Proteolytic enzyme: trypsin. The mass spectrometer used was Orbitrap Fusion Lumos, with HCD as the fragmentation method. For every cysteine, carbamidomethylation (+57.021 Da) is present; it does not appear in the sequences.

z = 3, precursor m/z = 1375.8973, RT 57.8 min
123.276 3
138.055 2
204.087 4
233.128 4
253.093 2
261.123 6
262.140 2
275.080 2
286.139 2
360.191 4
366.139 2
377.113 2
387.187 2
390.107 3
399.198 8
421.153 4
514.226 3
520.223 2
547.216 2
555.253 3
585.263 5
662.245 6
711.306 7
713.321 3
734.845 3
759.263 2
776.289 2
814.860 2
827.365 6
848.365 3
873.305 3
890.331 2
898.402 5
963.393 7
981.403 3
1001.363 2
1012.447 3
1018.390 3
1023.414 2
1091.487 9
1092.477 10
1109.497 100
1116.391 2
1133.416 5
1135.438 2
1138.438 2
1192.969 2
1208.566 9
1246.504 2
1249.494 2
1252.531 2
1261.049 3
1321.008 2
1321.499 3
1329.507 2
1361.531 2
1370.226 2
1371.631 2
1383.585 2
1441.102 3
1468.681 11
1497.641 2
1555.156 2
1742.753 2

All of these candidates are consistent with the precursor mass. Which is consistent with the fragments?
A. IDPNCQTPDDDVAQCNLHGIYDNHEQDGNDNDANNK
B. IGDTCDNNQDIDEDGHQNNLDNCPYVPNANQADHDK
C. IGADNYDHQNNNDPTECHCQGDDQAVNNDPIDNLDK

B
Looking at matched b and y ions, we get 0 for A, 29 for B and 2 for C.

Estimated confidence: 0.99
Peak identities: y2+ at 262.14; y3+ at 399.20; y4+ at 514.23; y5+ at 585.26; y6+ at 713.32; y7+ at 827.37; y8+ at 898.40; y9+ at 1012.45; y10+ at 1109.50; y10++ at 555.25; y11+ at 1208.57; y12+ at 1371.63; y13+ at 1468.68; y13++ at 734.85; y14++ at 814.86; y15+ at 1742.75; y22++ at 1261.05; b3+ at 286.14; b4+ at 387.19; b5+ at 547.22; b6+ at 662.25; b7+ at 776.29; b8+ at 890.33; b9+ at 1018.39; b10+ at 1133.42; b11+ at 1246.50; b12+ at 1361.53; b22++ at 1249.49; b23++ at 1329.51; y10-H2O+ at 1091.49; y10-NH3+ at 1092.48; y22-NH3++ at 1252.53; b7-NH3+ at 759.26; b8-NH3+ at 873.31; b9-NH3+ at 1001.36; b10-NH3+ at 1116.39; prec-NH3+++ at 1370.23; internal PY-CO at 233.13; internal DH at 253.09; internal PY at 261.12; internal NC at 275.08; internal PYV at 360.19; internal DTC at 377.11; internal CDN at 390.11; internal CPY at 421.15; internal CPYV at 520.22